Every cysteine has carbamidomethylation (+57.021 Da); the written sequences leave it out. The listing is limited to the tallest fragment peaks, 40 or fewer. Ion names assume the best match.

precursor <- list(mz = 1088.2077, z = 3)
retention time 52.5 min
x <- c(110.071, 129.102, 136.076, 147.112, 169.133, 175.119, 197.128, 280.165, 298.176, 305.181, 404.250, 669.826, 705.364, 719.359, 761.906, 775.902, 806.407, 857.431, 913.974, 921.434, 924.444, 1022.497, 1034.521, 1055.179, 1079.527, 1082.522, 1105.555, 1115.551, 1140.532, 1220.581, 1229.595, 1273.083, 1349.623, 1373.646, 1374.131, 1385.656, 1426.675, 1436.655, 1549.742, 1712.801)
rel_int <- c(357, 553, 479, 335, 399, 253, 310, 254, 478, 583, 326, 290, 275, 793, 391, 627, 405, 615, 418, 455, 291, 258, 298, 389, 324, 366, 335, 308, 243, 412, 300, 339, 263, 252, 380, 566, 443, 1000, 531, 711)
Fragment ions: y1 147.112, y3 305.181, y4 404.250, y7 806.407, y8 921.434, y9 1034.521, y10 1105.555, y11 1220.581, y12 1349.623, y13 1436.655, y14 1549.742, y15 1712.801, y25²⁺ 1426.675, y28³⁺ 1055.179, b2 197.128, b3 298.176, b13²⁺ 719.359, b14²⁺ 775.902, b15²⁺ 857.431, b16²⁺ 913.974, b19²⁺ 1079.527, b24²⁺ 1373.646, y1-H2O 129.102, b3-H2O 280.165, a2 169.133, p-NH3³⁺ 1082.522, immonium H 110.071, immonium Y 136.076
Peptide: VPTISINKTEGCHIYLSEDALDCEIVSAK
Conf.: 99%
PTMs: only the fixed ones; Elemental formula: C140H228N36O49S2; Theoretical neutral mass: 3261.5897 Da; Precursor error: +3.5 ppm; Explained intensity: 77%

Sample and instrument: In terms of species, the sample is from Homo sapiens. Protein cleavage by trypsin. Tandem mass spectra were obtained on Q Exactive by means of HCD fragmentation.